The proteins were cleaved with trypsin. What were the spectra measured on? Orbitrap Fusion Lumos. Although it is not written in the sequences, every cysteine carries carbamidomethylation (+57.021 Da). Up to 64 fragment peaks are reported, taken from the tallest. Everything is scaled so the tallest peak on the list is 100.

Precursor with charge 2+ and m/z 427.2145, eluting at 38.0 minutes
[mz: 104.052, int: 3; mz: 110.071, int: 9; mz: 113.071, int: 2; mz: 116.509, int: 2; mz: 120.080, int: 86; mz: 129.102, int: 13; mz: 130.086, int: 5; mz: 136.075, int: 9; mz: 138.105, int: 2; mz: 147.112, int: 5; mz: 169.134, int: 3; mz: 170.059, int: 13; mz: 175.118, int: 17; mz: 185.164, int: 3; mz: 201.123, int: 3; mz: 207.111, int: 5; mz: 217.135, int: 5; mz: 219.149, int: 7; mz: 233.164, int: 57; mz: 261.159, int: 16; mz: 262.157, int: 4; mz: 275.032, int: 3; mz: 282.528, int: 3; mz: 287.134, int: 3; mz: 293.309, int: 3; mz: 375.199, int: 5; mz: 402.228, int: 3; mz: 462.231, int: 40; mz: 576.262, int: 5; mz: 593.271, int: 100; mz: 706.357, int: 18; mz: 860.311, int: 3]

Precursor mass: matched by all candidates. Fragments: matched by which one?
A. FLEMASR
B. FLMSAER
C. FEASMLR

The answer is FLMSAER, option B.

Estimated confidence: 0.99
Ions assigned:
m/z 104.05: imm(M)
m/z 120.08: imm(F)
m/z 175.12: y1
m/z 233.16: a2
m/z 261.16: b2
m/z 287.13: y2-NH3
m/z 375.20: y3
m/z 462.23: y4
m/z 593.27: y5
m/z 706.36: y6